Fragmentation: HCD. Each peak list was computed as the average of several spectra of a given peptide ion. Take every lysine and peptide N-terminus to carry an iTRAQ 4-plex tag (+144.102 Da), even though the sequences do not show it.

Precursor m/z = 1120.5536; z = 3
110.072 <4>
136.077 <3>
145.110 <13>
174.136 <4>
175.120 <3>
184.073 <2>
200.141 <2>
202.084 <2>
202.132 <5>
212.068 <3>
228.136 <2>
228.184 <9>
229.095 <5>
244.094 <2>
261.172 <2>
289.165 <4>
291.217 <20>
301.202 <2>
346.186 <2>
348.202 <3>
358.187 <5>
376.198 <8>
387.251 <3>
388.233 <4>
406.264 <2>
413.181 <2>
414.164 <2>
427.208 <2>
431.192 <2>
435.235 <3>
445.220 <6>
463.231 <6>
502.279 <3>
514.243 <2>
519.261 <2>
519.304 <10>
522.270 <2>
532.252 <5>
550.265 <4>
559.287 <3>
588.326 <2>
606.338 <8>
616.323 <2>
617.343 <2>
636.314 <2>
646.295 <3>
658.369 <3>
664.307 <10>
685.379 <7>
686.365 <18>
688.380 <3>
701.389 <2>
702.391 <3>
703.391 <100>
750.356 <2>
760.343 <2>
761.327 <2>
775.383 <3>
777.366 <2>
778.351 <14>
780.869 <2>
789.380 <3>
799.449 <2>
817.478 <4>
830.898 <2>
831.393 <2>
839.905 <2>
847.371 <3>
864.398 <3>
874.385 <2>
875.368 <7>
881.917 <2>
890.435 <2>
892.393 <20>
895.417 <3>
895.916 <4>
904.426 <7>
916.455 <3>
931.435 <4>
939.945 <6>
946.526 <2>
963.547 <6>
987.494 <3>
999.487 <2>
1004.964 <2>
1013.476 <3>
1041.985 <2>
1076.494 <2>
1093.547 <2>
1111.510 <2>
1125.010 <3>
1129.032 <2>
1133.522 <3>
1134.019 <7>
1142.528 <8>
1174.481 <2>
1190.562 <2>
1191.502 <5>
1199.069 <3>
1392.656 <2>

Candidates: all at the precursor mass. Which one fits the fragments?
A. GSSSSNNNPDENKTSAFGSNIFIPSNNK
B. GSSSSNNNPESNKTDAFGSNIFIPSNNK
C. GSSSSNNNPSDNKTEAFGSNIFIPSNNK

GSSSSNNNPSDNKTEAFGSNIFIPSNNK, candidate C. Matched b and y ion counts: 19 for A, 19 for B and 22 for C.

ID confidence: very strong
Fragment matches: 145.110 = whole tag; 174.136 = a(1); 184.073 = internal-SN-H2O; 200.141 = internal-NI-CO; 202.084 = internal-SN; 202.132 = b(1); 228.136 = internal-NI; 229.095 = internal-NN; 261.172 = a(2); 289.165 = b(2); 291.217 = y(1); 348.202 = a(3); 358.187 = b(3)-H2O; 376.198 = b(3); 387.251 = y(2)-H2O; 388.233 = y(2)-NH3; 413.181 = internal-NNPS; 414.164 = internal-NPSD; 435.235 = a(4); 445.220 = b(4)-H2O; 463.231 = b(4); 502.279 = y(3)-NH3; 519.304 = y(3); 522.270 = a(5); 532.252 = b(5)-H2O; 550.265 = b(5); 588.326 = y(4)-H2O; 606.338 = y(4); 617.343 = internal-NKTE; 636.314 = a(6); 646.295 = b(6)-H2O; 664.307 = b(6); 685.379 = y(5)-H2O; 686.365 = y(5)-NH3; 703.391 = y(5); 750.356 = a(7); 760.343 = b(7)-H2O; 761.327 = b(7)-NH3; 778.351 = b(7); 780.869 = b(13)-NH3++; 789.380 = b(13)++; 799.449 = y(6)-NH3; 830.898 = b(14)-H2O++; 831.393 = b(14)-NH3++; 839.905 = b(14)++; 864.398 = a(8); 874.385 = b(8)-H2O; 875.368 = b(8)-NH3; 892.393 = b(8); 895.417 = b(15)-H2O++; 895.916 = b(15)-NH3++; 904.426 = b(15)++; 931.435 = b(16)-NH3++; 939.945 = b(16)++; 946.526 = y(7)-NH3; 963.547 = y(7); 1004.964 = b(17)-NH3++; 1013.476 = b(17)++; 1041.985 = b(18)++; 1133.522 = b(20)-H2O++; 1134.019 = b(20)-NH3++; 1142.528 = b(20)++; 1174.481 = b(11)-NH3; 1190.562 = b(21)-NH3++; 1191.502 = b(11); 1199.069 = b(21)++